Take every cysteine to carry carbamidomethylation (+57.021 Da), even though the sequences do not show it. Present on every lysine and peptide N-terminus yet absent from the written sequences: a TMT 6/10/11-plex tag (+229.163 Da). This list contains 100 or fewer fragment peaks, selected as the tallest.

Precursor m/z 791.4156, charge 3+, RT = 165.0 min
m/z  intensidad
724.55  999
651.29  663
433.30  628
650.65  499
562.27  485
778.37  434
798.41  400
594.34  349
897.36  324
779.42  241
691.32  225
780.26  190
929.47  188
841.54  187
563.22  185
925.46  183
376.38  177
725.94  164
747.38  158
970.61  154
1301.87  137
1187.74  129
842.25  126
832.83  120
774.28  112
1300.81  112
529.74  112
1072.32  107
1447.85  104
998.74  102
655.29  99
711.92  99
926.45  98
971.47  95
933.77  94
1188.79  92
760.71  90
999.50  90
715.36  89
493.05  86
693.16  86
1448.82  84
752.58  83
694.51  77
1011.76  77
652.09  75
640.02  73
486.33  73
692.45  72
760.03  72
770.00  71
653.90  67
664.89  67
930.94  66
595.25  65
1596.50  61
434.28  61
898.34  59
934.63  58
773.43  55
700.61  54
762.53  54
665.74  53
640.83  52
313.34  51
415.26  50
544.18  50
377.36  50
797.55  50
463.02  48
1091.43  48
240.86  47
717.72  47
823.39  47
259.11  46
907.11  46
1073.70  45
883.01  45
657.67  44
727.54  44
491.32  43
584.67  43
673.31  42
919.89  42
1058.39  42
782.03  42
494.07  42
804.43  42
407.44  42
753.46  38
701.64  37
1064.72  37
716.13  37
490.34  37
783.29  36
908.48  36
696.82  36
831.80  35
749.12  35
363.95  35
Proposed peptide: AALEDTVEELFFSEEGK - 0.99
Modified residues: only the fixed ones
Calculated mass: 2371.2201 Da
Error: +2.1 ppm
Source protein: Heterotrimeric G-protein (PAPYR_466, A0ABQ8UWC7)
Taxon: Paratrimastix pyriformis
Order not fixed by the main ion series: A1-V7
Marked peaks: 376.38 y1; 433.30 y2; 562.27 y3; 691.32 y4; 778.37 y5; 925.46 y6; 929.47 b7; 1058.39 b8; 529.74 b8^2; 594.34 b9^2; 651.29 b10^2; 1447.85 b11; 724.55 b11^2; 798.41 b12^2; 841.54 b13^2; 970.61 b15^2; 415.26 y2-H2O; 673.31 y4-H2O; 908.48 y6-NH3; 715.36 b11-H2O^2; 897.36 b14-H2O^2 or b14-NH3^2; 377.36 y1 iso1; 434.28 y2 iso1; 563.22 y3 iso1; 692.45 y4 iso1; 779.42 y5 iso1; 926.45 y6 iso1; 1448.82 b11 iso1

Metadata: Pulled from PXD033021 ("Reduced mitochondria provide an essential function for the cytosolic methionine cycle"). The analysed material came from Paratrimastix pyriformis. Sample conditions: material: cells; tmt channels: differential centrifugation subcellular fractions (LOPIT). enzyme=trypsin. Instrument: Orbitrap Fusion (fragmentation by CID). The fragment scans are low resolution (about ±0.5 m/z).